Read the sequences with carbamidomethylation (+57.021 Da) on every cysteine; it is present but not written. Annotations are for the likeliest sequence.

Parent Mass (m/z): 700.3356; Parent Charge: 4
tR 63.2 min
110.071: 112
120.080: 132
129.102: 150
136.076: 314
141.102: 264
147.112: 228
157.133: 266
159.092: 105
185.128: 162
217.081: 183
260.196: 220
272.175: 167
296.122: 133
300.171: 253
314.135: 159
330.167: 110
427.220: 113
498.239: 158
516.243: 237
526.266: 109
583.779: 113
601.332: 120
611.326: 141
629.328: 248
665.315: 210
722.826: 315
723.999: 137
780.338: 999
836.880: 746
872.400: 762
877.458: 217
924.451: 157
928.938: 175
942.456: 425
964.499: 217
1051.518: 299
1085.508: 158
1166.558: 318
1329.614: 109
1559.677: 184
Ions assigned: 147.112 y1 | 260.196 y2 | 877.458 y8 | 964.499 y9 | 1051.518 y10 | 526.266 y10++ | 1166.558 y11 | 583.779 y11++ | 1329.614 y12 | 665.315 y12++ | 722.826 y13++ | 1559.677 y14 | 780.338 y14++ | 836.880 y15++ | 872.400 y16++ | 928.938 y17++ | 1085.508 y20++ | 723.999 y20+++ | 300.171 b2 | 516.243 b4 | 629.328 b5 | 942.456 b8 | 129.102 y1-H2O | 498.239 b4-H2O | 611.326 b5-H2O | 924.451 b8-H2O | 272.175 a2 | 601.332 a5 | 157.133 IA-CO internal | 185.128 IA internal | 217.081 SE internal | 296.122 PSE-H2O internal | 314.135 PSE internal | 330.167 SEI internal | 427.220 SEIP internal | 136.076 immonium Y | 159.092 immonium W
Best hit: LWSEIPSEIAIDDYDSSGTSKDEIK (prob. 99%)
Mods: none | Chemical formula: C122H188N28O47 | Share of listed intensity explained: 95% | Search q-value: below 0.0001 | Protein's organism: Mus musculus | Order taken from the database: L1-W2, S3-E4, P6-E8, G18-E23

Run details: Species in the dataset: Homo sapiens and Mus musculus. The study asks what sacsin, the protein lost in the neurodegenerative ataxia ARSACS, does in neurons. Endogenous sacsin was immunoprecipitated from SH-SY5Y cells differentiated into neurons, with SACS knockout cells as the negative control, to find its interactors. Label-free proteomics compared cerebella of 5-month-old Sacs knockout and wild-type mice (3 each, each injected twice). Enzyme: trypsin. Fragmentation: HCD.